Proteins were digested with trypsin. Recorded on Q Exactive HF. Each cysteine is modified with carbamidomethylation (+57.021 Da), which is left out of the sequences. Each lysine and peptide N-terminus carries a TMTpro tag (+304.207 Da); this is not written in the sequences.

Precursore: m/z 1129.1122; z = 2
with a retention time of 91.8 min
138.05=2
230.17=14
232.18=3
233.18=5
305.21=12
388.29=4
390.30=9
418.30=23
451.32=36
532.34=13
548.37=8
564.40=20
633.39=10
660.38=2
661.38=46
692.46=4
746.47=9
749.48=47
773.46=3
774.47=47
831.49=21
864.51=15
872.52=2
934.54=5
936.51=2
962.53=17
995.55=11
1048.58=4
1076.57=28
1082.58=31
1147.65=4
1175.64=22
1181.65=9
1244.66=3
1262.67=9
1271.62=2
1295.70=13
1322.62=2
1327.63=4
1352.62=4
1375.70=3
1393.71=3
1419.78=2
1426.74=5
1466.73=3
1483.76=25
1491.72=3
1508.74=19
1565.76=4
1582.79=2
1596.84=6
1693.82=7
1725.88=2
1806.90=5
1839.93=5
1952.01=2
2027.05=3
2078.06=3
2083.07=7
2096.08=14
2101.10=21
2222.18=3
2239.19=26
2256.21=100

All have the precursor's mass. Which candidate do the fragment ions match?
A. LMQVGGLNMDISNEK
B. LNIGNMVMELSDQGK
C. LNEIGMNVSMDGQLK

Option C. Matched fragment ions of the b and y series: 4 for A, 7 for B and 28 for C.

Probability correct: 0.99
Peak annotations: 749.48: y4, 774.47: b4, 661.38: b3, 451.32: y1, 1082.58: y7, 1076.57: b7, 1483.76: y11, 418.30: b1, 1175.64: b8, 831.49: b5, 564.40: y2, 1508.74: b11, 962.53: b6, 864.51: y5, 1295.70: y9, 532.34: b2, 305.21: cleaved tag, 995.55: y6, 633.39: a3, 746.47: a4, 1181.65: y8, 390.30: a1, 1262.67: b9, 1693.82: b13, 1596.84: y12, 1426.74: y10, 934.54: a6, 1806.90: b14, 1839.93: y14, 692.46: y3, 1147.65: a8, 1048.58: a7, 1565.76: b12, 1393.71: b10, 1375.70: b10-H2O, 1244.66: b9-H2O, 1491.72: b11-NH3, 1466.73: y11-NH3, 1725.88: y13